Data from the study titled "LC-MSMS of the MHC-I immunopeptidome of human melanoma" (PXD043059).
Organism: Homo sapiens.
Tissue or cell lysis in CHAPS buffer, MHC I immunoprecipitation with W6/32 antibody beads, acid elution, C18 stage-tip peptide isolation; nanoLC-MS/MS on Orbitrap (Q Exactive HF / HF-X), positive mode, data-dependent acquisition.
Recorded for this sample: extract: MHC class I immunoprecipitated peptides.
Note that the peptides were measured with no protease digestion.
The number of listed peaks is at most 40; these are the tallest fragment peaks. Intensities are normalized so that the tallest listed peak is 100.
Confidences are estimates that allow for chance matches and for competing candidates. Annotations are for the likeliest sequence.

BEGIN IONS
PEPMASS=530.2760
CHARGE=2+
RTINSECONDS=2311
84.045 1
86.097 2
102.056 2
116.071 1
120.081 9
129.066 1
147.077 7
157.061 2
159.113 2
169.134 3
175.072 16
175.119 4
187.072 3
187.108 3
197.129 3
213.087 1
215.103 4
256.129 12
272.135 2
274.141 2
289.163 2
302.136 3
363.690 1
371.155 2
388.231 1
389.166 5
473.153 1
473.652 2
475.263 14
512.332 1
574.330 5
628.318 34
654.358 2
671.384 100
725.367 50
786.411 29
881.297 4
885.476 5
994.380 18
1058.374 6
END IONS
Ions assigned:
ion	m/z
y1 +R	175.12
y2 +N	289.16
y3 +V	388.23
y4 +S	475.26
y5 +V	574.33
y6 +P	671.38
y7 +D	786.41
y8 +V	885.48
b2 +SS	175.07
b3 +V	274.14
b4 +D	389.17
y2-NH3	272.14
y6-NH3	654.36
b2-H2O	157.06
b3-H2O	256.13
b4-H2O	371.16
a2	147.08
int. SV-CO	159.11
int. PV-CO	169.13
int. SV	187.11
int. PV	197.13
int. DP	213.09
int. VD	215.10
int. SVD	302.14
Likeliest peptide: SSVDPVSVNR - high
Modifications: none
Molecular formula: C43H74N14O17
Explained intensity: 62%
Cleavages seen: 8 of 9
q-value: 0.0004
Observed mass: 1058.537 Da